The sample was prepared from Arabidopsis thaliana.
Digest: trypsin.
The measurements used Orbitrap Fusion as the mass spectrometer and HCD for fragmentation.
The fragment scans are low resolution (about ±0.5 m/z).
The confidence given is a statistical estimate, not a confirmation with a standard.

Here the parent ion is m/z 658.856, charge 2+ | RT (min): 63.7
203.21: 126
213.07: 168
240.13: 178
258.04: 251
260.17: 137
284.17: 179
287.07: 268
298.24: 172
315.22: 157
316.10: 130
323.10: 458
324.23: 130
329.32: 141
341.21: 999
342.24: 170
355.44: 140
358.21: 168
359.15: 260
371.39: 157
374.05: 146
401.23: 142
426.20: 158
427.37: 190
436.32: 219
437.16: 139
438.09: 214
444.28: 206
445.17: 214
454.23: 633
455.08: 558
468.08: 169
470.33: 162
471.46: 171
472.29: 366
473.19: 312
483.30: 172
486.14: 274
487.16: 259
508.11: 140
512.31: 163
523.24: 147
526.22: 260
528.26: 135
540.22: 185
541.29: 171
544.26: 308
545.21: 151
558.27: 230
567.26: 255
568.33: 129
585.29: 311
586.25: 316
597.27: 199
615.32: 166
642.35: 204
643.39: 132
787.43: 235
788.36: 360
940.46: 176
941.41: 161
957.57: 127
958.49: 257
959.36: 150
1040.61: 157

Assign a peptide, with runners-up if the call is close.
1. GVTTIIGGGDSVAAV [0.95]

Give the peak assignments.
y3 (260.17), b3 (258.04), b5 (472.29), b6 (585.29), b7 (642.35), b3-H2O (240.13), b5-H2O (454.23), b6-H2O (567.26), a5 (444.28), y4-H2O or b4-H2O (341.21), y4 or b4 (359.15), b11-H2O or y11-H2O (940.46), y11 or b11 (958.49), b6-H2O isotope (568.33)

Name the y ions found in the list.
y3.